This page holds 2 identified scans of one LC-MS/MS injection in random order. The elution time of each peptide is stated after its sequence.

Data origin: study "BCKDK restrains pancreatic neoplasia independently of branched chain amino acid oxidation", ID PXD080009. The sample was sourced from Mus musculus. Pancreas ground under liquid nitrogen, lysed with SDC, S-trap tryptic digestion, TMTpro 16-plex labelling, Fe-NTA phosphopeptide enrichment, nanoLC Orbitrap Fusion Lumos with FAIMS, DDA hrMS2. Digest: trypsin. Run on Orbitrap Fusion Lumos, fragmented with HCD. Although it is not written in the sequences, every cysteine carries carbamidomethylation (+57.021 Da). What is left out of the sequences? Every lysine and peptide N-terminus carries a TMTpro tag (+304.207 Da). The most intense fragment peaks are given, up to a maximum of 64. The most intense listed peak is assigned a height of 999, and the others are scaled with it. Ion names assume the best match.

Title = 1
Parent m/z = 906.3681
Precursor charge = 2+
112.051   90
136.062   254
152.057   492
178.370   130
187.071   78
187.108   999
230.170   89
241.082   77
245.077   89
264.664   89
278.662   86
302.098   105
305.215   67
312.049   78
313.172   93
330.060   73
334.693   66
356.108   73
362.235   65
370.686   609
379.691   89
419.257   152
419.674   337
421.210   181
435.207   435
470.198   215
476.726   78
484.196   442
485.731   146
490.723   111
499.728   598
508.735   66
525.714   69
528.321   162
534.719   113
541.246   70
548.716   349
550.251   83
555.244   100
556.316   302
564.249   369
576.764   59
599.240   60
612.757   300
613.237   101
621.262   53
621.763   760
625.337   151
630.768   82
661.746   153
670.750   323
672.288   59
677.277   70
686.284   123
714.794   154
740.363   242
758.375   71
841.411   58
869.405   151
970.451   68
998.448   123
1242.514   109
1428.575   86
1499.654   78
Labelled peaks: [(187.108, "y2 +PA"), (362.235, "b1 +G"), (419.257, "b2 +G"), (556.316, "b3 +H"), (548.716, "b7++"), (613.237, "b8++ +E"), (670.750, "b9++ +D"), (625.337, "b4-H3PO4"), (740.363, "b5-H3PO4"), (869.405, "b6-H3PO4"), (998.448, "b7-H3PO4"), (499.728, "b7-H3PO4++"), (564.249, "b8-H3PO4++"), (1242.514, "b9-H3PO4"), (621.763, "b9-H3PO4++"), (661.746, "b9-H2O++"), (686.284, "b10-H3PO4++"), (1428.575, "b11-H3PO4"), (714.794, "b11-H3PO4++"), (528.321, "a3"), (187.071, "int EG"), (245.077, "int DE"), (302.098, "int DEG"), (305.215, "intact tag")]
Proposed peptides:
1. GGHS[+79.9663]DEEEDEGVPA	high
Elution time: 48.5 minutes

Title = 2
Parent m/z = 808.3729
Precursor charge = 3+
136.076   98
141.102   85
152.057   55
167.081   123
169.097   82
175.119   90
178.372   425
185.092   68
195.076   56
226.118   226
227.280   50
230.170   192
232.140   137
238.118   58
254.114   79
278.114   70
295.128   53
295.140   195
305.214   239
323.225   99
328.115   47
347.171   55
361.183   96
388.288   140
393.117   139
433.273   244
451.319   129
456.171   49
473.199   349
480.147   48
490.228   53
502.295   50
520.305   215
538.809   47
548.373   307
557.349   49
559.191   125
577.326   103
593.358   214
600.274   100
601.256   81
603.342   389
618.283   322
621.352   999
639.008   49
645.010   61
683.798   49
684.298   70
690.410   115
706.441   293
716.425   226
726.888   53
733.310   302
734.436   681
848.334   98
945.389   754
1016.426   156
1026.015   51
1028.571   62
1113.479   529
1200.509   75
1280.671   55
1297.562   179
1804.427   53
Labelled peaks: [(175.119, "y1 +R"), (232.140, "y2 +G"), (361.183, "y3 +E"), (490.228, "y4 +E"), (618.283, "y5 +Q"), (733.310, "y6 +D"), (848.334, "y7 +D"), (945.389, "y8 +P"), (473.199, "y8++"), (1016.426, "y9 +A"), (1113.479, "y10 +P"), (1200.509, "y11 +S"), (1297.562, "y12 +P"), (433.273, "b1 +Q"), (520.305, "b2 +S"), (621.352, "b3 +T"), (734.436, "b4 +I"), (600.274, "y5-H2O"), (601.256, "y5-NH3"), (683.798, "y13-H3PO4++"), (502.295, "b2-H2O"), (603.342, "b3-H2O"), (716.425, "b4-H2O"), (1028.571, "b7-H3PO4"), (593.358, "a3"), (706.441, "a4"), (141.102, "int PA-CO"), (167.081, "int PS-H2O"), (169.097, "int PA"), (185.092, "int PS"), (226.118, "int PQ"), (328.115, "int PDD"), (393.117, "int PQS[+79.9663]"), (456.171, "int PDDQ"), (480.147, "int QS[+79.9663]PS"), (305.214, "intact tag"), (684.298, "y13-H3PO4++ iso1")]
Proposed peptides:
1. QSTIPQS[+79.9663]PSPAPDDQEEGR	high
Elution time: 59.1 minutes